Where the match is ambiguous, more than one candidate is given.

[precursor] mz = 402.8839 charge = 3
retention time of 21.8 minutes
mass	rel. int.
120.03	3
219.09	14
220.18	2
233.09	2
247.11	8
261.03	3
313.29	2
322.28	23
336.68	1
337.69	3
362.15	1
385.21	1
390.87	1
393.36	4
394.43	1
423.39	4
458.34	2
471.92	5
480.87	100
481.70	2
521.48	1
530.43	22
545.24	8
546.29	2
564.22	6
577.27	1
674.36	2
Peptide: FVDSDGKTPLK (very strong)
Chemical formula: C54H87N13O18
Monoisotopic mass: 1205.6292 Da
Intensity explained: 81%
Bonds covered: 4 of 10
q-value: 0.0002
Measured neutral mass: 1205.630 Da
Residues the ladder does not order: S4-D5, G6-K11
Ion assignments:
- 322.28: y6²⁺
- 423.39: y8²⁺ +SD
- 480.87: y9²⁺ +D
- 530.43: y10²⁺ +V
- 247.11: b2 +FV
- 564.22: b5 +DSD
- 471.92: y9-H2O²⁺
- 219.09: a2

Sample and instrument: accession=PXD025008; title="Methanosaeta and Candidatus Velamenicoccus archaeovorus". Recorded for this sample: run type: fraction series; organism: Methanosaeta and Candidatus Velamenicoccus archaeovorus (enrichment culture); material: cells; medium: methanogenic medium with limonene as carbon source; extract: 10 000 S pellet (10kS cells); fraction: gel slice 02. Protein cleavage by trypsin. Spectra from LTQ Orbitrap Velos, fragmentation method CID. Expect fragment mass errors of up to 0.5 m/z.